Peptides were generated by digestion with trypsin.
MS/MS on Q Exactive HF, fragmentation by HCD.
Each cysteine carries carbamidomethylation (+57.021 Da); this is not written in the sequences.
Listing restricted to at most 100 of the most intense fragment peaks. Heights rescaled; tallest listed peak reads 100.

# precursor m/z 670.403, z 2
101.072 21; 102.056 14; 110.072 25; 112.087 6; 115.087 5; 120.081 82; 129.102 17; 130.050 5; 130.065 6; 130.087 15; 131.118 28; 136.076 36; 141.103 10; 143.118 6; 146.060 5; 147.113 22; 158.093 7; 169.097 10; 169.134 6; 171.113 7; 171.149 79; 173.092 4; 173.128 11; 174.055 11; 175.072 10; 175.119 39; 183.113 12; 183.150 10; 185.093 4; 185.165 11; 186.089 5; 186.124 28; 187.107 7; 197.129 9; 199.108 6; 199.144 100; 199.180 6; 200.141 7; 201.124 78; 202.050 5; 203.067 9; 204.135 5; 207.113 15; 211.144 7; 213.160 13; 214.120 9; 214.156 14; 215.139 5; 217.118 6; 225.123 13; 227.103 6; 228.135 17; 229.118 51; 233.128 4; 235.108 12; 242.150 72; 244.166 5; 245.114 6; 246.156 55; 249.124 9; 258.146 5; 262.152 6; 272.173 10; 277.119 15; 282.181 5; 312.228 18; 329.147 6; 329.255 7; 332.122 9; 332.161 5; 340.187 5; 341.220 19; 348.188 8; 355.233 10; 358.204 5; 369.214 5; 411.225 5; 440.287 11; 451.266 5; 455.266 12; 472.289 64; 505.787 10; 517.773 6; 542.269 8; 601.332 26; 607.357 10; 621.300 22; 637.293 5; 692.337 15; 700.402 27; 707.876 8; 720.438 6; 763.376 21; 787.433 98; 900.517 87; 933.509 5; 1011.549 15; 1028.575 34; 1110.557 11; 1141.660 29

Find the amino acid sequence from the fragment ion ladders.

The 2+ precursor ion, m/z 670.403, has neutral mass 1338.791 Da.

y-ion series, C-terminus onward, starting at 19.018 (water plus a proton):
y1 175.119: +156.101 = R
y2 262.152: +87.033 = S
y4 472.289: +210.137 = a gap consistent with L/I + P
y5 601.332: +129.043 = E
y6 700.402: +99.070 = V
y7 787.433: +87.031 = S
y8 900.517: +113.084 = L/I
y9 1028.575: +128.058 = Q
y10 1141.660: +113.085 = L/I
From the final y ion to the whole peptide (MH+): 198.14 = a gap consistent with V + V

b series (read from the N-terminus; start 1.007, a proton):
b2 199.144: +198.137 = a gap consistent with V + V
b3 312.228: +113.084 = L/I
b4 440.287: +128.059 = Q

The steps fix {198.137}LQLSVE{210.137}SR, where a mass stands for residues that they leave open. Mass does not tell L from I, so L stands for either.

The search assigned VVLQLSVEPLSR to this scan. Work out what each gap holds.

198.137 Da is VV, whose residues add up to 198.137.
210.137 Da is PL, whose residues add up to 210.137.
Peptide mass: 1338.787 Da (calculated).

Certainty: very strong, 99%
Fragment matches: 101.072 Q immonium, 102.056 E immonium, 112.087 R-NH3 immonium, 158.093 y1-NH3, 171.149 a2, 175.119 y1, 199.144 b2, 262.152 y2, 312.228 b3, 340.187 internal EPL, 341.220 internal VLQ, 355.233 internal LQL, 440.287 b4, 455.266 y4-NH3, 472.289 y4, 505.787 y9-H2O++, 601.332 y5, 700.402 y6, 787.433 y7, 900.517 y8, 1011.549 y9-NH3, 1028.575 y9, 1141.660 y10